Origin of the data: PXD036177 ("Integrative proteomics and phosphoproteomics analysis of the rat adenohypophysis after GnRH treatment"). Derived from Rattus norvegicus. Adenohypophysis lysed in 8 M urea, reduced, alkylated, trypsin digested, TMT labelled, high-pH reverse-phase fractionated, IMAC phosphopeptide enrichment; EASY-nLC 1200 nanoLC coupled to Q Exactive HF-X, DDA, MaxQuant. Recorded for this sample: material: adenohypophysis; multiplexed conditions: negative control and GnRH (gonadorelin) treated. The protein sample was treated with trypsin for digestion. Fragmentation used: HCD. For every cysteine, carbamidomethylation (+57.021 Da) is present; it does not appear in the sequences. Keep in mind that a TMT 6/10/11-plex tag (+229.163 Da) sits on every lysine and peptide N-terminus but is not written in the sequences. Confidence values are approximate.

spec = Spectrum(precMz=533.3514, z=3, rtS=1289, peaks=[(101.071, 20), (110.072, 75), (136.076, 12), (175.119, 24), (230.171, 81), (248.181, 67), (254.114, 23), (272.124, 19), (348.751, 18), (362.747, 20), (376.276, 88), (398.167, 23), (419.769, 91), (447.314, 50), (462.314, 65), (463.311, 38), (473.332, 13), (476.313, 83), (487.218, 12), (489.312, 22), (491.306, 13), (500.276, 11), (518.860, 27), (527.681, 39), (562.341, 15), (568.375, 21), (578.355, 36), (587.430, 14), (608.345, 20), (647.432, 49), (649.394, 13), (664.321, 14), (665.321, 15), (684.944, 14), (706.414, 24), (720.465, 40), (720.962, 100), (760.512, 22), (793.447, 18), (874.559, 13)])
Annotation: {"419.769": "b3^2", "376.276": "y1", "476.313": "b4^2", "230.171": "whole tag", "110.072": "imm. H", "647.432": "y4", "527.681": "parent-NH3^3", "463.311": "y2", "760.512": "y5", "568.375": "b6^2", "362.747": "b2^2", "587.430": "b1", "874.559": "y6"}
Shortlist: {"KHNLLASK": "99%"}
PTMs: only the fixed ones | Formula: C64[13C]12H131N16[15N]3O17 | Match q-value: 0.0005 | From protein: Spectrin beta chain (Sptbn1, A6JQC5) | Location: 1478-1485 | Neutral mass: 1597.032 Da